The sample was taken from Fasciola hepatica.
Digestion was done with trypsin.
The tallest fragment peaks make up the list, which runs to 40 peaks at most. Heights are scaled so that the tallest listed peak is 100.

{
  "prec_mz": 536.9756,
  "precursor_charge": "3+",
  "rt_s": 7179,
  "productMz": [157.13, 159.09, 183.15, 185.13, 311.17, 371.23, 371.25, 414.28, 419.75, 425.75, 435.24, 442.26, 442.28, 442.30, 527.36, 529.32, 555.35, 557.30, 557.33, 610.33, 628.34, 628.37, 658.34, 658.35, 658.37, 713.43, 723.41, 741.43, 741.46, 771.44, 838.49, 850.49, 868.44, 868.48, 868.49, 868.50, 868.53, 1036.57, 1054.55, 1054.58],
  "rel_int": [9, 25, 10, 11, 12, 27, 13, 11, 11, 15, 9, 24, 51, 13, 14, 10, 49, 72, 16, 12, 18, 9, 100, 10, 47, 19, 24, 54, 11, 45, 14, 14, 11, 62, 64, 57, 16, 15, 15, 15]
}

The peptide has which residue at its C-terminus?
It is arginine (R).

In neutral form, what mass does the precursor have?
The value is 1607.905 Da, the product of (m/z − 1.00728) and 3.

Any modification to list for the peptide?
None to report.

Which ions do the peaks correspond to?
a2 (157.13), imm W (159.09), b2 (185.13), b4-H2O (311.17), internal GSLL (371.23), y8-H2O 2+ (425.75), b5 (442.26), y4 (442.28), b6 (555.35), y5 (557.30), y6 (658.35), b7-H2O (723.41), b7 (741.43), y7 (771.44), b8 (838.49), y8-H2O (850.49), y8 (868.49), y9-H2O (1036.57), y9 (1054.58)

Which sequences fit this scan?
LAGSLLWPLTDAPVR 99%

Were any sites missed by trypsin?
It has none.